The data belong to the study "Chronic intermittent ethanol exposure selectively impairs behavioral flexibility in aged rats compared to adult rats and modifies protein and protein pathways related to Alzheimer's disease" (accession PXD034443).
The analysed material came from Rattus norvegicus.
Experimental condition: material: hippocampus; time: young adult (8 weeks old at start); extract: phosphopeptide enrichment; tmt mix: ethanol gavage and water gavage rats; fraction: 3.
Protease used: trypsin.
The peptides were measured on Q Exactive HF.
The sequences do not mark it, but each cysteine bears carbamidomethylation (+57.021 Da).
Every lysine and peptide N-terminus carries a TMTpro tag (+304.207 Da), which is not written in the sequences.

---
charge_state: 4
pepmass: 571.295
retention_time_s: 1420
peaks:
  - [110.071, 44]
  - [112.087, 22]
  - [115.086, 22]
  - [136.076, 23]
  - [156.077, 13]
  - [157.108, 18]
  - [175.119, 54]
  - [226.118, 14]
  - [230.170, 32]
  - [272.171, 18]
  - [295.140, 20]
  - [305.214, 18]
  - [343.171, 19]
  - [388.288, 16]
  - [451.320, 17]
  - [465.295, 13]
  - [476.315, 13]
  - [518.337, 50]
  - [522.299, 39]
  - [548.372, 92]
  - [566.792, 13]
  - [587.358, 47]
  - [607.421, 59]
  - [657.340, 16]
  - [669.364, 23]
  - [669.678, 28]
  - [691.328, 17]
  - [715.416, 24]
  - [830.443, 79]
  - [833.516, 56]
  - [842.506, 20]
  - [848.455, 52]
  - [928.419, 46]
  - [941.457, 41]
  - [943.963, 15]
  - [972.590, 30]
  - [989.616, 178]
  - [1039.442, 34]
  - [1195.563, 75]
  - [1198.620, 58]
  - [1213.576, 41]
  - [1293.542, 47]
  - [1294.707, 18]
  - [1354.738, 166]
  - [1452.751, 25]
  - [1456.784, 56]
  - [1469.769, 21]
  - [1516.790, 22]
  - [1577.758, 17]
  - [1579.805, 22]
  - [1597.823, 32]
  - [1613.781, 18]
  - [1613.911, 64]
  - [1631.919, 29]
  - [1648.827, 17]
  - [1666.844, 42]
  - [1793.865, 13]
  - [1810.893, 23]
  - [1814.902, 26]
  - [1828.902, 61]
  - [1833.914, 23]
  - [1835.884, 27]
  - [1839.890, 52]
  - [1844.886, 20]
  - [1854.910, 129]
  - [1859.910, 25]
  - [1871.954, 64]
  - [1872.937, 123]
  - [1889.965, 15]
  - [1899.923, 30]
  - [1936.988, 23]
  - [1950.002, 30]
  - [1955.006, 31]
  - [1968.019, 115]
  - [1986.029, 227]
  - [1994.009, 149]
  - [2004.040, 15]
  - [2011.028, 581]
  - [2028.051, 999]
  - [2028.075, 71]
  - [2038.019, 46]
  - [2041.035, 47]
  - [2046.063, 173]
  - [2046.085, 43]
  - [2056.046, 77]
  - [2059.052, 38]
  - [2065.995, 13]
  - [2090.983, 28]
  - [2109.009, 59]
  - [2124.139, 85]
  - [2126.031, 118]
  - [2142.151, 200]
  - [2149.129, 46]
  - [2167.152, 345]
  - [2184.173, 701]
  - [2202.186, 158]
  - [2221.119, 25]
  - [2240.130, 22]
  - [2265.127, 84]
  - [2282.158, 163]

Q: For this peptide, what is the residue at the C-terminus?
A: It is arginine (R).

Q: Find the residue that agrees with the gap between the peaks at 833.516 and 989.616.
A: That is a gap of 156.100, so it matches arginine (R) (residue mass 156.101).

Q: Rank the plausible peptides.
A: GRS[+79.9663]QDYSDRPEKR
Estimated probability: 99%

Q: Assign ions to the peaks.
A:
* 112.087 = imm. R-NH3
* 136.076 = imm. Y
* 157.108 = y(1)-H2O
* 175.119 = y(1)
* 305.214 = whole tag
* 343.171 = b(3)^2
* 518.337 = b(2)
* 566.792 = parent-H2O^4
* 587.358 = b(3)-H3PO4
* 607.421 = y(2)
* 657.340 = a(3)
* 669.364 = y(8)-NH3^2
* 715.416 = b(4)-H3PO4
* 830.443 = b(5)-H3PO4
* 833.516 = y(4)
* 928.419 = b(5)
* 972.590 = y(5)-NH3
* 989.616 = y(5)
* 1195.563 = b(8)-H3PO4
* 1293.542 = b(8)
* 1354.738 = y(8)
* 1452.751 = y(9)-NH3
* 1469.769 = y(9)
* 1577.758 = b(11)-H3PO4
* 1579.805 = y(10)-H2O
* 1597.823 = y(10)
* 1666.844 = y(11)-H3PO4
* 2282.158 = parent

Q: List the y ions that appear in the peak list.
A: y1, y2, y4, y5, y8, y9 and y10.

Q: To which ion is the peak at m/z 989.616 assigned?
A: The peak at m/z 989.616 is the ion y(5), which here means the last 5 residues (RPEKR), charge 1+.

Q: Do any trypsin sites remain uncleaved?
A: Count: 2. Location: after R2 and K12.

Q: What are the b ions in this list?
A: b2, b3, b5 and b8.